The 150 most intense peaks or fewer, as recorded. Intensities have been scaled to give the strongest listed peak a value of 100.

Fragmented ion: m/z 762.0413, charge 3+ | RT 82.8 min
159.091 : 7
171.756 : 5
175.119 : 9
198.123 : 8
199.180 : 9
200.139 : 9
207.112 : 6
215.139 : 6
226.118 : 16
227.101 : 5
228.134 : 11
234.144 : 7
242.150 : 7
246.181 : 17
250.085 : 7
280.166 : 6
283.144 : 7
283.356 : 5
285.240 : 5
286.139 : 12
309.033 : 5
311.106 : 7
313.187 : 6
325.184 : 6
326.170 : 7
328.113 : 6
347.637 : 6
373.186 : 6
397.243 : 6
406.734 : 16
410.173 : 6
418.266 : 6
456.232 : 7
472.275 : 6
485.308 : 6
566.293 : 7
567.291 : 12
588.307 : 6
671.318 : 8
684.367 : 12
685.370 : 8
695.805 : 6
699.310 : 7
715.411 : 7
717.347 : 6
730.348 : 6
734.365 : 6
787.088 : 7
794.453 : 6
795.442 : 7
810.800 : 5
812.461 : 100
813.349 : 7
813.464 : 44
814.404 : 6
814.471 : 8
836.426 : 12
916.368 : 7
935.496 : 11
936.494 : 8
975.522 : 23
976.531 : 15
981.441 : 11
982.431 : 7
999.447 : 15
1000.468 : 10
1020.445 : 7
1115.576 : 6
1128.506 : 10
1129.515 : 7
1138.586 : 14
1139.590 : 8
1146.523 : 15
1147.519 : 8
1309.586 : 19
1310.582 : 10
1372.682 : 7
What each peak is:
  227.101 PE internal
  246.181 y2
  286.139 b3
  326.170 PEV internal
  406.734 y7²⁺
  472.275 y4
  567.291 PSRPE internal
  671.318 a6
  699.310 b6
  715.411 y6
  794.453 y7-H2O
  795.442 y7-NH3
  812.461 y7
  813.349 b7
  813.464 y7 M+1
  814.471 y7 M+2
  975.522 y8
  976.531 y8 M+1
  981.441 b9-H2O
  982.431 b9-NH3
  999.447 b9
  1128.506 b10-H2O
  1129.515 b10-H2O M+1
  1138.586 y9
  1139.590 y9 M+1
  1146.523 b10
  1147.519 b10 M+1
  1309.586 b11
  1310.582 b11 M+1
  1372.682 y11
Possible peptides:
  GDIEFHNVSFYYPSRPEVK - confident, 99%
Chemical formula: C106H150N26O31 | Theoretical neutral mass: 2283.0960 Da | Precursor error: +2.6 ppm | Bond coverage: 11 of 18 | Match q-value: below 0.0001 | Taxon: Dicentrarchus labrax | Order not fixed by the main ion series: G1-I3, E4-H6, S14-R15, P16-E17, V18-K19

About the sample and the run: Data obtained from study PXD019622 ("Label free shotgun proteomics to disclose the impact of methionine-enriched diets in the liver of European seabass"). The sample analysed here came from Dicentrarchus labrax. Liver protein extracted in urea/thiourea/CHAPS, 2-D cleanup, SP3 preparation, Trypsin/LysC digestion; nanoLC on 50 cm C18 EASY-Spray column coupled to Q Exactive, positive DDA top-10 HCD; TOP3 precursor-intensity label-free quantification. The sample: material: liver; time: 85 days of feeding. Digested with trypsin. The peptides were measured on Q Exactive.